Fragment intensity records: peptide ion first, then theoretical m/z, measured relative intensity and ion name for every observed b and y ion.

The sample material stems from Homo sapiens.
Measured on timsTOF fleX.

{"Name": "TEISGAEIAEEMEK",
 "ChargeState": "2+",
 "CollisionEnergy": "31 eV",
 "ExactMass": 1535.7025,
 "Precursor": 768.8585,
 "peak_mz": [231.098, 344.182, 431.214, 536.238, 559.272, 665.281, 849.402, 872.436, 1106.503, 1130.521, 1193.535, 1306.620],
 "abundance": [100, 81, 9, 30, 17, 59, 43, 35, 18, 43, 72, 38],
 "label": ["b2", "b3", "b4", "y4", "b6", "y5", "y7", "b9", "y10", "b11", "y11", "y12"]}

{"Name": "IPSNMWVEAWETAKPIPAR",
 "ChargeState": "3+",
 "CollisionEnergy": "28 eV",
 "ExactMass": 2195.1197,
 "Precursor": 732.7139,
 "peak_mz": [343.209, 491.788, 553.346, 620.346, 681.441, 729.339, 734.401, 752.478, 822.398, 827.441, 892.961, 949.983, 993.499, 1028.487, 1042.025, 1239.684, 1368.727],
 "abundance": [57, 100, 56, 91, 47, 25, 37, 7, 41, 90, 41, 50, 65, 8, 65, 39, 7],
 "label": ["y3", "y9++", "y5", "y11++", "y6", "b6", "y13++", "y7", "b14++", "y14++", "y15++", "y16++", "y17++", "b9", "y18++", "y11", "y12"]}

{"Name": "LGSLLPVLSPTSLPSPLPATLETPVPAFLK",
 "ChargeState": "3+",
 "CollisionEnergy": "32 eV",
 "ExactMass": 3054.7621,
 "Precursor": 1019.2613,
 "peak_mz": [260.197, 407.265, 484.313, 575.355, 608.353, 692.398, 771.476, 793.518, 797.466, 872.524, 880.550, 889.509, 1001.567, 1088.617, 1132.133, 1188.675, 1215.698, 1278.767, 1286.735, 1383.788],
 "abundance": [43, 100, 65, 45, 61, 74, 28, 98, 44, 44, 27, 40, 13, 50, 58, 50, 43, 26, 37, 40],
 "label": ["y2", "y3", "b5", "y5", "y11++", "y13++", "y7", "b8", "y15++", "y8", "b9", "y17++", "y9", "y21++", "y22++", "y23++", "y11", "b13", "y12", "y13"]}

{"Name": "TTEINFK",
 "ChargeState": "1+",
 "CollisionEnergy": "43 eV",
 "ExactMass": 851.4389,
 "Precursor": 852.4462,
 "peak_mz": [294.181, 332.145, 408.224, 445.229, 521.308, 559.272, 650.351, 706.341],
 "abundance": [53, 69, 73, 34, 24, 100, 26, 76],
 "label": ["y2", "b3", "y3", "b4", "y4", "b5", "y5", "b6"]}

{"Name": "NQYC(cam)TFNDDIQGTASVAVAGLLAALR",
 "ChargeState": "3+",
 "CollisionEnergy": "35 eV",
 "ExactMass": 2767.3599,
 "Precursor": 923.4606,
 "peak_mz": [359.240, 406.172, 430.277, 543.361, 656.445, 713.467, 784.504, 814.319, 883.572, 954.609, 1051.566, 1053.678, 1102.089, 1140.710, 1158.416, 1271.500, 1399.558, 1456.580, 1557.627],
 "abundance": [44, 39, 50, 86, 35, 74, 17, 7, 100, 41, 18, 45, 36, 38, 7, 27, 17, 43, 7],
 "label": ["y3", "b3", "y4", "y5", "y6", "y7", "y8", "b6", "y9", "y10", "y21++", "y11", "y22++", "y12", "b9", "b10", "b11", "b12", "b13"]}

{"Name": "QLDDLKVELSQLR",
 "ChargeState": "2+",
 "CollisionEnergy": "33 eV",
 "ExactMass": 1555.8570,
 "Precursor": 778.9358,
 "peak_mz": [472.204, 503.294, 585.288, 616.378, 713.383, 745.420, 844.489, 972.584, 1054.578, 1085.668, 1200.695, 1315.722],
 "abundance": [92, 92, 84, 75, 54, 59, 89, 100, 61, 55, 67, 47],
 "label": ["b4", "y4", "b5", "y5", "b6", "y6", "y7", "y8", "b9", "y9", "y10", "y11"]}

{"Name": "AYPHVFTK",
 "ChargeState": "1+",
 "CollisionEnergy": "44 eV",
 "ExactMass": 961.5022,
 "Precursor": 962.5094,
 "peak_mz": [469.219, 494.297, 568.288, 715.356, 728.409],
 "abundance": [96, 100, 94, 64, 59],
 "label": ["b4", "y4", "b5", "b6", "y6"]}

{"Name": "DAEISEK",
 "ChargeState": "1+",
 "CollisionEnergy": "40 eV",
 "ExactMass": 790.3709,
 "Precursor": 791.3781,
 "peak_mz": [187.071, 276.155, 316.114, 363.187, 429.198, 476.271, 516.230, 605.314, 645.273],
 "abundance": [100, 54, 72, 89, 46, 27, 64, 51, 26],
 "label": ["b2", "y2", "b3", "y3", "b4", "y4", "b5", "y5", "b6"]}

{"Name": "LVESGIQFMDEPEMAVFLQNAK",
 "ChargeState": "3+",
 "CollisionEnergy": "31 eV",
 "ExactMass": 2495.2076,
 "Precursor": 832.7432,
 "peak_mz": [360.706, 410.240, 429.234, 460.251, 486.256, 573.336, 599.340, 624.326, 720.404, 727.398, 746.361, 811.881, 819.472, 874.467, 885.415, 890.509, 949.445, 1005.507, 1021.550, 1120.534, 1142.535, 1150.593, 1247.645, 1249.577],
 "abundance": [63, 51, 38, 61, 39, 44, 51, 43, 100, 68, 37, 45, 58, 43, 53, 54, 43, 24, 32, 35, 66, 37, 45, 17],
 "label": ["y6++", "y7++", "b4", "y4", "b5", "y5", "b6", "y11++", "y6", "b7", "y13++", "y14++", "y7", "b8", "y15++", "y8", "y16++", "b9", "y9", "b10", "y20++", "y10", "y11", "b11"]}

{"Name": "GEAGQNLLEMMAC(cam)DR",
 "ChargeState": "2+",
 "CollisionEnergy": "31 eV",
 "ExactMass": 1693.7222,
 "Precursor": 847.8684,
 "peak_mz": [443.188, 450.177, 521.214, 557.231, 652.254, 670.315, 783.295, 783.400, 912.337, 912.442, 1025.421, 1043.483, 1138.505, 1174.523, 1245.560, 1252.548, 1405.591],
 "abundance": [73, 86, 64, 51, 45, 39, 100, 55, 66, 83, 76, 99, 67, 55, 40, 47, 9],
 "label": ["b5", "y3", "y4", "b6", "y5", "b7", "y6", "b8", "y7", "b9", "y8", "b10", "y9", "b11", "b12", "y10", "b13"]}

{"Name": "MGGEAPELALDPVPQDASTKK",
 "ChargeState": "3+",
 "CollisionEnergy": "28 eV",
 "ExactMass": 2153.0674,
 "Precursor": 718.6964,
 "peak_mz": [375.133, 437.735, 446.170, 535.796, 593.309, 649.352, 649.851, 685.370, 741.912, 785.350, 854.959, 856.387, 874.463, 890.478, 969.471, 973.531, 983.510, 1012.021, 1070.584, 1084.498, 1280.619],
 "abundance": [28, 70, 39, 61, 31, 52, 43, 49, 15, 29, 47, 27, 100, 14, 32, 23, 80, 51, 23, 27, 38],
 "label": ["b4", "y8++", "b5", "y10++", "y11++", "y6", "y12++", "y13++", "y14++", "b8", "y16++", "b9", "y8", "y17++", "b10", "y9", "y19++", "y20++", "y10", "b11", "b13"]}

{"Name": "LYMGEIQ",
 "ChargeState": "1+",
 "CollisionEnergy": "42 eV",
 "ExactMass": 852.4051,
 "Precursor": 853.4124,
 "peak_mz": [260.160, 277.155, 446.225, 465.217, 577.265, 594.259, 707.343, 740.328],
 "abundance": [28, 65, 93, 75, 92, 100, 88, 56],
 "label": ["y2", "b2", "y4", "b4", "y5", "b5", "b6", "y6"]}

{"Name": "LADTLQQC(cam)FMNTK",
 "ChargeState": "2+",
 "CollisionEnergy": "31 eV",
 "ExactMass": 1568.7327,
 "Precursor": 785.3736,
 "peak_mz": [300.155, 362.203, 401.203, 493.244, 514.287, 640.312, 642.346, 770.404, 800.343, 928.402, 930.435, 1056.460, 1169.544, 1208.544, 1385.619, 1423.634],
 "abundance": [68, 62, 63, 79, 100, 51, 83, 72, 9, 45, 58, 32, 17, 43, 73, 51],
 "label": ["b3", "y3", "b4", "y4", "b5", "y5", "b6", "b7", "y6", "y7", "b8", "y8", "y9", "b10", "y11", "b12"]}